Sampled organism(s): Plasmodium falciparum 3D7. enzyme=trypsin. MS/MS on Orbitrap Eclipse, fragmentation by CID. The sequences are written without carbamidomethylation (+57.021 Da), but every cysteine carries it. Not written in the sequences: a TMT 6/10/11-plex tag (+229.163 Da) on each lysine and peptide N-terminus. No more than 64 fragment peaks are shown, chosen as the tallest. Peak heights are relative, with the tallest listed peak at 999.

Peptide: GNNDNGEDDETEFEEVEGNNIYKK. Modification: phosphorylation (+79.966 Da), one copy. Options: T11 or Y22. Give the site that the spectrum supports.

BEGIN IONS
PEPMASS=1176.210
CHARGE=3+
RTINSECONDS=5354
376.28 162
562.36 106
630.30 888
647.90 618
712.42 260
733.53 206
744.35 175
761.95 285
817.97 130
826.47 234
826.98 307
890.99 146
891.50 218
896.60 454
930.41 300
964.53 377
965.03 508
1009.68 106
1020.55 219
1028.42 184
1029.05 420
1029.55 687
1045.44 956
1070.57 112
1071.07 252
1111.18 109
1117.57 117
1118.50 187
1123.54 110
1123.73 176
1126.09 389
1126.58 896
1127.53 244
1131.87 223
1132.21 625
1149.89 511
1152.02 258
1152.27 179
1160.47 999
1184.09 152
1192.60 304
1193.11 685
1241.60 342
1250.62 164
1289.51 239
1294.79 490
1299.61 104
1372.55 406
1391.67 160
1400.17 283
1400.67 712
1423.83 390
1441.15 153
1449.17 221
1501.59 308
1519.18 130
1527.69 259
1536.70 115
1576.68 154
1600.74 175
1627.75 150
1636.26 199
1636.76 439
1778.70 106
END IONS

The site is T11, and the peptide is written GNNDNGEDDET(+79.97)EFEEVEGNNIYKK. Checked against y7++ at 647.90, y3 at 896.60 and y7 at 1294.79: T11 fits, no fit for Y22.

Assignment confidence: high
Fragment ions: 376.28 y1, 733.53 y2, 896.60 y3, 1009.68 y4, 1123.73 y5, 562.36 y5++, 1294.79 y7, 647.90 y7++, 1423.83 y8, 712.42 y8++, 761.95 y9++, 826.47 y10++, 890.99 y11++, 964.53 y12++, 1029.05 y13++, 1241.60 y16++, 1449.17 y20++, 630.30 b4, 744.35 b5, 930.41 b7, 1045.44 b8, 1160.47 b9, 1289.51 b10, 817.97 y10-NH3++, 1020.55 y13-NH3++, 1070.57 y14-H3PO4++, 1192.60 y16-H3PO4++, 1400.17 y20-H3PO4++, 1028.42 b8-NH3, 1372.55 b11-H3PO4, 1501.59 b12-H3PO4, 826.98 y10++ M+1, 891.50 y11++ M+1, 965.03 y12++ M+1, 1029.55 y13++ M+1, 1071.07 y14-H3PO4++ M+1, 1193.11 y16-H3PO4++ M+1, 1400.67 y20-H3PO4++ M+1